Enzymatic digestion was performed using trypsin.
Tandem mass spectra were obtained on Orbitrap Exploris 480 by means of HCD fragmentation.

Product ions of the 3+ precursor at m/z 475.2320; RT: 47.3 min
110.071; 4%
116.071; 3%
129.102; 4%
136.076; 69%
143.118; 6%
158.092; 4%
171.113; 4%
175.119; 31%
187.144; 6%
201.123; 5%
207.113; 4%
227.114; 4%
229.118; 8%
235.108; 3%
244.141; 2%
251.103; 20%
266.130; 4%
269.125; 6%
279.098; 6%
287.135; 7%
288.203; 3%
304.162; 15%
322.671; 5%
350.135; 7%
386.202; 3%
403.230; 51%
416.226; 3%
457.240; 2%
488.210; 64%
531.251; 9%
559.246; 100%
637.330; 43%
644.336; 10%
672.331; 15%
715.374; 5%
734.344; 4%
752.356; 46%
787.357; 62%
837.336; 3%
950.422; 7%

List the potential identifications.
SREDAIDYAVER
Conf.: very strong

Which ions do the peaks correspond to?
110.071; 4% [n/a]
116.071; 3% [n/a]
129.102; 4% [n/a]
136.076; 69% [imm Y]
143.118; 6% [int. AV-CO]
158.092; 4% [y1-NH3]
171.113; 4% [int. AV]
175.119; 31% [y1]
187.144; 6% [n/a]
201.123; 5% [int. ID-CO]
207.113; 4% [int. YA-CO]
227.114; 4% [b2-NH3]
229.118; 8% [int. ID]
235.108; 3% [int. YA]
244.141; 2% [b2]
251.103; 20% [int. DY-CO]
266.130; 4% [n/a]
269.125; 6% [n/a]
279.098; 6% [int. DY]
287.135; 7% [y2-NH3]
288.203; 3% [n/a]
304.162; 15% [y2]
322.671; 5% [n/a]
350.135; 7% [int. DYA]
386.202; 3% [y3-NH3]
403.230; 51% [y3]
416.226; 3% [n/a]
457.240; 2% [y4-NH3]
488.210; 64% [b4]
531.251; 9% [a5]
559.246; 100% [b5]
637.330; 43% [y5]
644.336; 10% [a6]
672.331; 15% [b6]
715.374; 5% [n/a]
734.344; 4% [y6-H2O]
752.356; 46% [y6]
787.357; 62% [b7]
837.336; 3% [n/a]
950.422; 7% [b8]

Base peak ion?
Peak at m/z 559.246, assigned b5: the first 5 residues (SREDA), charge 1+.

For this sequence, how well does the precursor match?
With a calculated m/z of 475.2319, the error comes to +0.2 ppm.